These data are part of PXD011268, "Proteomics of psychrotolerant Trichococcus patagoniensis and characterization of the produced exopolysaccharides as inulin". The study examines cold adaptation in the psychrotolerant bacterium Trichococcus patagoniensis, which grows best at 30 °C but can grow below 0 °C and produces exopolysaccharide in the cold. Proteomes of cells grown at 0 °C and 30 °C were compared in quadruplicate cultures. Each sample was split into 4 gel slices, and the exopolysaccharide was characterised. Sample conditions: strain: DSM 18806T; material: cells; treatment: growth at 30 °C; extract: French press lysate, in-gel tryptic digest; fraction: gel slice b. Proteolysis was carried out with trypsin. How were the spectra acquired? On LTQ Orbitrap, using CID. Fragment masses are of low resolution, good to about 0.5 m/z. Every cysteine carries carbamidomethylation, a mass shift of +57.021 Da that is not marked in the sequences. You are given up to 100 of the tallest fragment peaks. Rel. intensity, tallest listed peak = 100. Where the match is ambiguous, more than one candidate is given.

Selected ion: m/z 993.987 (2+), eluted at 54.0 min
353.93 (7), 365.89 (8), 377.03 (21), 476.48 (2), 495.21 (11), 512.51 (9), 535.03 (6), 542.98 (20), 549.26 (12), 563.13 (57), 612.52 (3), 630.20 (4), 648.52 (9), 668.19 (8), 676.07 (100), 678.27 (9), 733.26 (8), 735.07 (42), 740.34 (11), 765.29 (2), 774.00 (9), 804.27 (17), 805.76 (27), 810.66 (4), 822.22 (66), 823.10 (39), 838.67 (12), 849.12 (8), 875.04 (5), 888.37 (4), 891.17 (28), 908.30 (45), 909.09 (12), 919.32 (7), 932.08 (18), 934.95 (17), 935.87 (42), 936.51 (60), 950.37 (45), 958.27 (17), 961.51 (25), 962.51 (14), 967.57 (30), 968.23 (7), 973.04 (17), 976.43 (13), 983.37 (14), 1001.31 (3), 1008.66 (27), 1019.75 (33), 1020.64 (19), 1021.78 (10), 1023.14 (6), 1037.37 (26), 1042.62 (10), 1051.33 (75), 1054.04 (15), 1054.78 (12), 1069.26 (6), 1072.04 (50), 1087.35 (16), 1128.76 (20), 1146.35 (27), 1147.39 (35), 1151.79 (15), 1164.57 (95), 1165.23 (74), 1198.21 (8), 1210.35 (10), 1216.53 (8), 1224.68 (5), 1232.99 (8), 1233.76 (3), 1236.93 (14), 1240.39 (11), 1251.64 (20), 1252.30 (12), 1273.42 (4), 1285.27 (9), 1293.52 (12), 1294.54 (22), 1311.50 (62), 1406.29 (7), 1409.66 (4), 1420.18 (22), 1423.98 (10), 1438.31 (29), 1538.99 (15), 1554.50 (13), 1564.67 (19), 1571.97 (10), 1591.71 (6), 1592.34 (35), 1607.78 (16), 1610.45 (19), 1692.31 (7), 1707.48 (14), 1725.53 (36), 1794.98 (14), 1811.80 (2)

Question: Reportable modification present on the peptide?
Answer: The answer is no.

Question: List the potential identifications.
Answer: GNPFFIFLTQSGETADSR, confident

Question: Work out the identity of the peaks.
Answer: y3 377.03 | a5 535.03 | y5 549.26 | b5 563.13 | b6 676.07 | y6 678.27 | y7 735.07 | y8-H2O 804.27 | y8 822.22 | y8 13C 823.10 | y16²⁺ or a8 908.30 | b8-NH3 919.32 | b8 936.51 | y9 950.37 | b9 1037.37 | y10 1051.33 | y11-H2O 1146.35 | b10-H2O or y11-NH3 1147.39 | y11 1164.57 | b10 1165.23 | b11 1252.30 | y12-H2O 1293.52 | y12-NH3 1294.54 | y12 1311.50 | y14-NH3 1554.50 | b15 1610.45 | b16 1725.53

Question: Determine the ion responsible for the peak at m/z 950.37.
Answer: m/z: 950.37 | Ion: y9 | Description: the last 9 residues (QSGETADSR), charge 1+